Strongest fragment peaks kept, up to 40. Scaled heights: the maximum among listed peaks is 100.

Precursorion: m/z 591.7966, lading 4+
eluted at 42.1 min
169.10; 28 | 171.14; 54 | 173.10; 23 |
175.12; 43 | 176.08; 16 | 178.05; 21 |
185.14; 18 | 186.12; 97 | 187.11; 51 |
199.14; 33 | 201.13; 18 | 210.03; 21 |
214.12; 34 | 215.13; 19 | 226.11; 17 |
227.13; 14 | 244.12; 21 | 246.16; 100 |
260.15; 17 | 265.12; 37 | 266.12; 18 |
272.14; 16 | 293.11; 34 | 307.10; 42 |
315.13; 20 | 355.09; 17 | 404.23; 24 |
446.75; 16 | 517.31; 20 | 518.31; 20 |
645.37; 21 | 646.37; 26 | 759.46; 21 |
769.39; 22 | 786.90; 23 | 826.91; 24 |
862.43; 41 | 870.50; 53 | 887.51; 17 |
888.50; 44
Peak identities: y1 +R at 175.12, y2 +A at 246.16, y13 2+ at 769.39, y14 2+ +D at 826.91, y15 2+ +A at 862.43, b2 +NV at 214.12, a2 at 186.12
Peptide matches: {"NVQDAIADAEQRGEHALKD(cam)AR": "10%", "NVQDAIADAEQRGE(cam)HALKDAR": "10%", "NVQDAIADAE(cam)QRGEHALKDAR": "10%", "NVQDAIADAEQRGEH(cam)ALKDAR": "5%"}
Neutral mass: 2363.157 Da

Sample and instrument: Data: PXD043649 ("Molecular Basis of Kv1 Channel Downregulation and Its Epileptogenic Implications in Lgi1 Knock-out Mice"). Organism(s): Mus musculus. Sample details: extract: anti-Kv1.2 immunoprecipitate (CHAPS-solubilised). Protein digestion was performed with trypsin. MS used: Q Exactive.